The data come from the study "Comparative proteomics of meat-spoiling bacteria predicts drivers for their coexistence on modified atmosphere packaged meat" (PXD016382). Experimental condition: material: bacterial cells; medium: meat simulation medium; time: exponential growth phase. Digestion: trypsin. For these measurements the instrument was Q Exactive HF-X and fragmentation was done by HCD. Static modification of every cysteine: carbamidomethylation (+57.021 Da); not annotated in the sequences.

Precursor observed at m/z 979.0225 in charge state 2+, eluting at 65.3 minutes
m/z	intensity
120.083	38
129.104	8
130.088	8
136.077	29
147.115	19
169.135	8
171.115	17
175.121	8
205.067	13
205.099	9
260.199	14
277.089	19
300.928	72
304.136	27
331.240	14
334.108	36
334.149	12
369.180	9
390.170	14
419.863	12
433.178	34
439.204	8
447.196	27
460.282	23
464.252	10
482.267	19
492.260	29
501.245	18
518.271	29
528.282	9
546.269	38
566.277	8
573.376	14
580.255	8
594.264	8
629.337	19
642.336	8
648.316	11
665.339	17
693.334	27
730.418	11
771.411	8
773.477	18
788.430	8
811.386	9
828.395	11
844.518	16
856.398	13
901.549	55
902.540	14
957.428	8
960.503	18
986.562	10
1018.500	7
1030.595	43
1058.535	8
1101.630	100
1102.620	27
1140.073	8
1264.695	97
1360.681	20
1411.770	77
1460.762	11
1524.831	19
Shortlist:
* VGM[+15.9949]ELFYAEGASLLEAIK: 0.99
Molecular formula: C89H141N19O28S
Theoretical neutral mass: 1955.9914 Da
Mass error: +19.9 ppm
Share of listed intensity explained: 65%
Bonds covered: 14 of 17
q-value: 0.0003
Taxon: Brochothrix thermosphacta
Neutral mass: 1956.030 Da
Residues whose order the peaks leave open: V1-M3, S12-L13
Fragment ions: 120.08 -> immonium F, 129.10 -> a2, 130.09 -> y1-NH3, 136.08 -> immonium Y, 147.12 -> y1, 205.07 -> int. GM[+15.9949], 260.20 -> y2, 277.09 -> int. M[+15.9949]E, 304.14 -> b3, 331.24 -> y3, 369.18 -> b4-CH4SO, 433.18 -> b4, 447.20 -> int. GM[+15.9949]EL, 460.28 -> y4, 482.27 -> b5-CH4SO, 518.27 -> a5, 546.27 -> b5, 573.38 -> y5, 629.34 -> b6-CH4SO, 665.34 -> a6, 693.33 -> b6, 773.48 -> y7, 844.52 -> y8, 856.40 -> b7, 901.55 -> y9, 1030.60 -> y10, 1101.63 -> y11, 1264.70 -> y12, 1411.77 -> y13, 1524.83 -> y14